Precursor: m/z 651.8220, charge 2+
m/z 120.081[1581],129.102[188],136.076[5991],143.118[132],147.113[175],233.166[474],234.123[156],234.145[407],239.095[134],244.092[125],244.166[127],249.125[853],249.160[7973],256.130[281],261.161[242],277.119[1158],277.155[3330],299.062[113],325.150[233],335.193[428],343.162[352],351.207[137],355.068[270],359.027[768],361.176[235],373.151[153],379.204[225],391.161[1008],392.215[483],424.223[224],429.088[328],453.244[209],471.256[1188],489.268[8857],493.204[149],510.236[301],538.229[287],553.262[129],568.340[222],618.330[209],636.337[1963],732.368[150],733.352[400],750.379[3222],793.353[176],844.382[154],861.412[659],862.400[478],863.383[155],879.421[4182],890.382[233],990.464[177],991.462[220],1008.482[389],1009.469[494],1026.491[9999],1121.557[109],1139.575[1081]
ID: YLFENFPGTSK (0.99)
Formula: C62H87N13O18
Precursor error: +0.2 ppm
Cleavages seen: 10 of 10
Precursor neutral mass: 1301.629 Da
Order not fixed by the main ion series: none
Peak identities:
120.081 → Imm-F
129.102 → y1-H2O+
136.076 → Imm-Y
147.113 → y1+
233.166 → int. LF-CO
234.145 → y2+
244.092 → int. EN
249.125 → int. FE-CO
249.160 → a2+
256.130 → int. PGT
261.161 → int. LF
277.119 → int. FE
277.155 → b2+
335.193 → y3+
343.162 → int. PGTS
373.151 → int. FEN-H2O
391.161 → int. FEN
392.215 → y4+
424.223 → b3+
471.256 → y5-H2O+
489.268 → y5+
538.229 → int. FENF
553.262 → b4+
618.330 → y6-H2O+
636.337 → y6+
732.368 → y7-H2O+
733.352 → y7-NH3+
750.379 → y7+
861.412 → y8-H2O+
862.400 → y8-NH3+
879.421 → y8+
1008.482 → y9-H2O+
1009.469 → y9-NH3+
1026.491 → y9+
1121.557 → y10-H2O+
1139.575 → y10+

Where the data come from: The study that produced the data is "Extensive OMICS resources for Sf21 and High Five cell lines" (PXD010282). Organisms in this study: Spodoptera frugiperda and Trichoplusia ni. Recorded for this sample: strain: High Five; material: cells; extract: tryptic peptides, high pH reversed-phase prefractionated; method: MaxQuant Andromeda peak list, HCD FTMS. Enzymatic digestion was performed using trypsin. These are deconvoluted peaks, so an ion of higher charge, the precursor included, can appear at its 1+ m/z.